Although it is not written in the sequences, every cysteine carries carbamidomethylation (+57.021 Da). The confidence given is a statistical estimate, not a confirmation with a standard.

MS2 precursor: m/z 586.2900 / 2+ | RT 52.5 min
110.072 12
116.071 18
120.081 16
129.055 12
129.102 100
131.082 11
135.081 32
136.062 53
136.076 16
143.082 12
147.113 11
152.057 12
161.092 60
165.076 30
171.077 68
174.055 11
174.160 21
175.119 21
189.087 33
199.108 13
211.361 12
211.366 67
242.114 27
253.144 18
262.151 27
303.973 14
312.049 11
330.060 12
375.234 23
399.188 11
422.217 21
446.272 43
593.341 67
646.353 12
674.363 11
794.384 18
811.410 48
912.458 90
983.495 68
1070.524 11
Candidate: TSATW[+31.9898]FALSR
ID confidence: very likely, 90%
Elemental formula: C52H78N14O17; Error: -1.3 ppm; Explained intensity: 53%; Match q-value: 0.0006; Precursor neutral mass: 1170.565 Da; Stretches of unproven order: none
Identified fragments:
120.081: F immonium
161.092: a2
171.077: b2-H2O
175.119: y1
189.087: b2
242.114: b3-H2O
262.151: y2
375.234: y3
446.272: y4
593.341: y5
794.384: y6-NH3
811.410: y6
912.458: y7
983.495: y8
1070.524: y9

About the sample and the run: The biological source of the sample is Mus musculus. Recorded for this sample: material: brain hemisphere dissociated cells; genotype: wild type (R6/2 littermate); treatment: not cross-linked; extract: oligo(dT) pull-down of RNA-bound peptides; method: Q Exactive HF, C18 nanoLC, DDA. Cleaved with trypsin. Fragmentation method: HCD.